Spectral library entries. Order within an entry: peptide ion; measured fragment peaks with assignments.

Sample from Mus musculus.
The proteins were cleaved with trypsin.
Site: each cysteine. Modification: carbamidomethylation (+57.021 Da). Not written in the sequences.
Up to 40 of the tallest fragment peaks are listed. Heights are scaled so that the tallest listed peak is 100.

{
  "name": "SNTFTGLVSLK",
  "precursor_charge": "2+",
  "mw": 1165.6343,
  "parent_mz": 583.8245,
  "data": [[416.225,100],[717.450,79,"y7"],[202.082,74,"b2"],[120.081,72,"immonium F"],[129.102,64,"y1-H2O"],[147.113,61,"y1"],[864.519,50,"y8"],[626.839,48],[1026.508,48],[136.076,47],[570.296,46],[110.071,44],[616.406,44,"y6"],[173.128,42],[347.228,41,"y3"],[456.237,40],[199.107,38],[457.165,37],[181.097,35],[1139.583,35],[965.563,32,"y9"],[171.113,32],[280.165,31],[298.175,30],[659.311,27],[919.438,27],[911.468,27],[175.119,27],[130.086,26,"y1-NH3"],[186.123,26],[285.118,25,"b3-H2O"],[211.144,25],[183.149,25],[474.280,25,"y9-H2O++"],[201.123,24],[513.750,24],[303.130,23,"b3"],[529.308,23],[157.061,23],[810.417,22]]
}
Assignment confidence: 99%

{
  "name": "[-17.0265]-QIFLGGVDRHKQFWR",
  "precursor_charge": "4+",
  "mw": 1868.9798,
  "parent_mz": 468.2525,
  "data": [[120.081,100,"immonium F"],[693.362,69,"y11++"],[462.577,51,"y11+++"],[197.128,31,"a2"],[233.165,26,"int(IF-CO)"],[636.326,18,"y4"],[500.606,16,"y12+++ iso1"],[500.272,16,"y12+++"],[529.291,11,"y7++"],[586.809,10,"y8++"],[750.403,10,"y12++ iso1"],[375.703,10],[664.851,9,"y10++"],[508.267,9,"y3"],[129.066,8],[684.851,8,"y11-NH3++"],[129.102,7],[749.903,7,"y12++"],[443.572,6,"y10+++"],[175.119,6,"y1"],[456.902,6],[382.714,5,"y5++"],[372.193,5,"b3"],[622.303,4],[297.659,4],[424.563,4,"y9+++"],[439.732,4],[578.296,3,"y8-NH3++"],[619.297,3,"y4-NH3"],[225.122,3,"b2"],[261.158,3,"int(IF)"],[485.244,3],[103.054,3],[636.839,3],[456.572,3],[171.112,3,"int(LG)"],[549.629,3],[901.475,2,"y6"],[110.071,2,"immonium H"],[684.356,2,"y11-H2O++"]]
}
Assignment confidence: 99%

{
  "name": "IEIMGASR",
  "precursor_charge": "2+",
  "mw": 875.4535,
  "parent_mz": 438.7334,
  "data": [[634.333,100,"y6"],[243.134,71,"b2"],[521.250,65,"y5"],[215.139,63,"a2"],[221.128,62],[628.341,57],[390.209,46,"y4"],[173.128,40],[763.377,36,"y7"],[499.298,21],[675.384,19],[175.119,16,"y1"],[120.081,14],[249.123,13],[157.133,12],[201.123,11],[129.102,11],[136.076,11],[576.317,9],[147.113,9],[217.137,8],[193.098,8],[255.145,7],[144.081,7],[272.172,7],[775.405,6],[356.218,6,"b3"],[245.126,6,"y2-NH3"],[101.071,6],[102.055,6,"immonium E"],[197.128,6],[373.183,6,"y4-NH3"],[386.213,6],[745.359,6,"y7-H2O"],[691.409,6],[674.382,5],[610.331,5],[348.188,5],[575.321,5],[130.086,5]]
}
Assignment confidence: 99%

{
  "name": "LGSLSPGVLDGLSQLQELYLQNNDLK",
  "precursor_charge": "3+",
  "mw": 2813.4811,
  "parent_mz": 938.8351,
  "data": [[1007.514,100,"y8"],[844.451,89,"y7"],[1120.596,50,"y9"],[731.367,48,"y6"],[603.308,47,"y5"],[1249.639,39,"y10"],[711.403,34,"b8"],[440.251,31,"b5-H2O"],[714.344,27,"y6-NH3"],[482.262,26,"int(PGVLD)"],[136.076,26,"immonium Y"],[458.261,26,"b5"],[1237.645,24],[258.108,24,"int(QE)"],[258.144,22,"b3"],[260.196,22,"y2"],[242.149,21,"int(QL)"],[1377.705,21,"y11"],[327.165,20],[693.391,20,"b8-H2O"],[1109.621,19,"b12"],[371.187,19],[147.113,18,"y1"],[489.269,18,"y4"],[101.072,18,"immonium Q"],[240.133,18,"b3-H2O"],[1324.702,17,"b14"],[1360.677,17,"y11-NH3"],[996.534,16,"b11"],[216.098,16,"int(SQ)"],[586.282,15,"y5-NH3"],[422.242,15],[867.460,14],[713.360,14,"y6-H2O"],[824.489,13,"b9"],[430.266,13,"a5"],[652.365,13],[345.175,13,"int(GSLS)"],[1306.695,12,"b14-H2O"],[367.234,12,"int(PGVL)"]]
}
Assignment confidence: 98%

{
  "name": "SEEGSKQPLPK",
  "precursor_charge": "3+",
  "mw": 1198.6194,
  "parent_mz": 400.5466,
  "data": [[189.087,100,"a2"],[129.102,86,"y1-H2O"],[244.165,79,"y2"],[136.076,53],[272.171,47],[217.082,43,"b2"],[147.113,37,"y1"],[175.119,33],[171.076,33],[154.050,29],[126.055,29],[675.365,26],[230.081,22],[130.086,18,"y1-NH3"],[226.155,15,"y2-H2O"],[102.055,15,"immonium E"],[493.236,15],[454.302,15,"y4"],[383.204,14],[483.275,14,"y9-H2O++"],[546.324,13],[110.072,12],[247.108,11],[374.275,11],[187.642,11],[275.205,11],[702.375,10],[306.677,10],[101.071,10,"immonium Q"],[700.358,9],[461.238,9],[411.704,8],[512.242,8],[210.025,8],[178.053,8],[565.335,8,"y5-NH3"],[427.758,8,"y8++"],[612.336,7],[516.752,7],[822.401,7]]
}
Assignment confidence: 99%